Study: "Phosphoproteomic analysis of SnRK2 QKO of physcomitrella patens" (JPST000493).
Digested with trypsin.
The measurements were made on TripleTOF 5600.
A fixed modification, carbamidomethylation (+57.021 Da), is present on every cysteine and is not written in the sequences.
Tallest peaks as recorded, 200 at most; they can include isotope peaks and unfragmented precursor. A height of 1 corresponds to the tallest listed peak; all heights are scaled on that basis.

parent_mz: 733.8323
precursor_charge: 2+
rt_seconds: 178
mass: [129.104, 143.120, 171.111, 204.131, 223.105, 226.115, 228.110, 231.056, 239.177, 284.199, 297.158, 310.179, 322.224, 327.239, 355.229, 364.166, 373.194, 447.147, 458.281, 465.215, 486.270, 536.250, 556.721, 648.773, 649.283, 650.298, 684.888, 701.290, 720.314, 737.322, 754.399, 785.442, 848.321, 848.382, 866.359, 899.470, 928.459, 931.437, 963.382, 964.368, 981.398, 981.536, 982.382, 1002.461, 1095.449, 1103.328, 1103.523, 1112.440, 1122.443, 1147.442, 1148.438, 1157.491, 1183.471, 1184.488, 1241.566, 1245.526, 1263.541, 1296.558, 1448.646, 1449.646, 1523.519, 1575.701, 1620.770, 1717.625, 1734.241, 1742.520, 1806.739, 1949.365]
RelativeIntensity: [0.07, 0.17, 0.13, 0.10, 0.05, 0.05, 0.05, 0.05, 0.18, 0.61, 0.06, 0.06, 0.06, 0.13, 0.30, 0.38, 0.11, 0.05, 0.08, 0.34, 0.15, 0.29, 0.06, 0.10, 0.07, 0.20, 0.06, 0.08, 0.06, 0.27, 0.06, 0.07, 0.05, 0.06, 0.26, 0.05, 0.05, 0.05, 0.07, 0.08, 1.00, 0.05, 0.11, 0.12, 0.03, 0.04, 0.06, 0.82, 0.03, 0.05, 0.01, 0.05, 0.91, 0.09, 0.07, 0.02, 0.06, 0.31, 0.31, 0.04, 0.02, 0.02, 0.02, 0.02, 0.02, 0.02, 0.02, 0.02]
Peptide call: GILAMDESNATCGK 0.99
Modified residues: only the fixed ones
Molecular formula: C58H99N17O23S2
Calculated mass: 1465.6541 Da
Mass error: -2.8 ppm
Bond coverage: 11 of 13
Precursor neutral mass: 1465.650 Da
Peak assignments: 204.13 (y2); 364.17 (y3); 465.22 (y4); 536.25 (y5); 650.30 (y6); 737.32 (y7); 866.36 (y8); 981.40 (y9); 1112.44 (y10); 556.72 (y10²⁺); 1183.47 (y11); 1296.56 (y12); 648.77 (y12²⁺); 171.11 (b2); 284.20 (b3); 355.23 (b4); 486.27 (b5); 931.44 (b9); 1002.46 (b10); 1103.52 (b11); 1263.54 (b12); 129.10 (y1-H2O); 963.38 (y9-H2O); 964.37 (y9-NH3); 1245.53 (b12-H2O); 143.12 (a2); 327.24 (a4); 458.28 (a5)